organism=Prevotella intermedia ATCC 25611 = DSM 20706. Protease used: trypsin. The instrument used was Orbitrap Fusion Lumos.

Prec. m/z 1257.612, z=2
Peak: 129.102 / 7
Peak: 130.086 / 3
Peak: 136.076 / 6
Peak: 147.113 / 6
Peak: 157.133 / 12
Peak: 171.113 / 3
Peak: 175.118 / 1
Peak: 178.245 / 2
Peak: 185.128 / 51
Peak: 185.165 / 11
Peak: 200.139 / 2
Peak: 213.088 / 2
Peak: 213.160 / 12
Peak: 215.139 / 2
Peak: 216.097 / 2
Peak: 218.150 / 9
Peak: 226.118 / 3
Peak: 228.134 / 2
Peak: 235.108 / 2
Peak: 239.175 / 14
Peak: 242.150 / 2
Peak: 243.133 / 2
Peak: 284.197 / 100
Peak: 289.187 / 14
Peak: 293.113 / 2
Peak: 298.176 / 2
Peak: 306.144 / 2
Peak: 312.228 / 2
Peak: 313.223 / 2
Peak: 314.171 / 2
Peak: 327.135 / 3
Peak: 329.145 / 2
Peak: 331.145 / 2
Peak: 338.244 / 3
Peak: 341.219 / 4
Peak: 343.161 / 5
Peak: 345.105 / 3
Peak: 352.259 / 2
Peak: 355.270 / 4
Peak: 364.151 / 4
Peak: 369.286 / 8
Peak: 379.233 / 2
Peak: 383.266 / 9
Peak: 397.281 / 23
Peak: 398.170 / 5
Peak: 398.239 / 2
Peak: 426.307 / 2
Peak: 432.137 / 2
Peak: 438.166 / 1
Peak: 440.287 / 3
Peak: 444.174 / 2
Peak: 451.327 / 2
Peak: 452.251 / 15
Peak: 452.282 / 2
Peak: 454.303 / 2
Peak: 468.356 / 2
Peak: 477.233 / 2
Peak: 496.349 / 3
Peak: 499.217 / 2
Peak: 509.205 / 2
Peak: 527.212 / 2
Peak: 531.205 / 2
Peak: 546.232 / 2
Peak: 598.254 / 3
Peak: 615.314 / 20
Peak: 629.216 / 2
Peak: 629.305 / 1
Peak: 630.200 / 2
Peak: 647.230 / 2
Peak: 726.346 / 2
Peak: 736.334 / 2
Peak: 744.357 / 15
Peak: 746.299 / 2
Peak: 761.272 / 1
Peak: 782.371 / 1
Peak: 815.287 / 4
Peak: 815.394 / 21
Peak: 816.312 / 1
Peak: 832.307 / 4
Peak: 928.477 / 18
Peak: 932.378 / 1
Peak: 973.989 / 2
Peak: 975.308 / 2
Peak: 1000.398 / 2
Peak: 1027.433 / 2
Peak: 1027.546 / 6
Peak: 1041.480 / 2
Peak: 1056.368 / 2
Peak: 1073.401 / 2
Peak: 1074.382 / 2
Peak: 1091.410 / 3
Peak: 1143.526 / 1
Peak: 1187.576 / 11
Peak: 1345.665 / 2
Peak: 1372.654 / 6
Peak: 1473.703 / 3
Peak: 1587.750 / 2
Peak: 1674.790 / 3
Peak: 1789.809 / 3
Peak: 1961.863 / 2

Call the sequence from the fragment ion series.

The neutral mass is 2513.209 Da for the 2+ precursor at m/z 1257.612.

y-ion ladder, read starting at the C-terminus, from H2O plus a proton (19.018):
y1 147.113: +128.095 = K
y2 218.150: +71.037 = A
y3 289.187: +71.037 = A
y4 452.251: +163.064 = Y
y5 615.314: +163.063 = Y
y6 744.357: +129.043 = E
y7 815.394: +71.037 = A
y8 928.477: +113.083 = L/I
y9 1027.546: +99.069 = V
y10 1187.576: +160.030 = C(+57.02)
y12 1372.654: +185.078 = maybe A + N, or G + Q; order not shown
y13 1473.703: +101.049 = T
y14 1587.750: +114.047 = N
y15 1674.790: +87.040 = S
y16 1789.809: +115.019 = D
y18 1961.863: +172.054 = maybe D + G; order not shown
The gap from the last y ion to the whole peptide (MH+) is 552.35, which corresponds to a gap, left open

Take a proton (1.007) as the start and read the b series from the N-terminus:
b2 185.128: +184.121 = maybe A + L/I; order not shown
b3 284.197: +99.069 = V
b4 397.281: +113.084 = L/I
b5 496.349: +99.068 = V

Across the two ladders, b 496.349 to the complement of y 1961.863: 57.01 = G

Reading, N- to C-terminus: [184.121 Da]VLVG[172.054 Da]DSNT[185.078 Da]C[+57.0215]VLAEYYAAK (unresolved stretches are given as masses). Read L as L or I.

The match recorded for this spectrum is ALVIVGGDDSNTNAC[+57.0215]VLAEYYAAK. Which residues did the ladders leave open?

AL weighs 184.121, for the gap of 184.121.
GD weighs 172.048, for the gap of 172.054.
NA weighs 185.080, for the gap of 185.078.
The whole peptide comes to 2513.211 Da, against 2513.209 measured.

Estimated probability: 99%
Matched peaks: y1 147.113, y2 218.150, y3 289.187, y4 452.251, y5 615.314, y6 744.357, y7 815.394, y8 928.477, y9 1027.546, y10 1187.576, y12 1372.654, y13 1473.703, y14 1587.750, y15 1674.790, y16 1789.809, y18 1961.863, b2 185.128, b3 284.197, b4 397.281, b5 496.349, y1-H2O 129.102, y1-NH3 130.086, y2-H2O 200.139, y6-H2O 726.346, a2 157.133, a4 369.286, a5 468.356, internal LV-CO 185.165, internal LV 213.160, internal NT 216.097, internal YA 235.108, internal EY 293.113, internal YAA 306.144, internal VIV 312.228, internal LAE 314.171, internal YY 327.135, internal VGGD 329.145, internal AC[+57.0215]V 331.145, internal GGDD 345.105, internal AEY 364.151, internal YYA 398.170, internal DDSN 432.137, internal LAEY 477.233, internal AEYY 527.212, imm. Y 136.076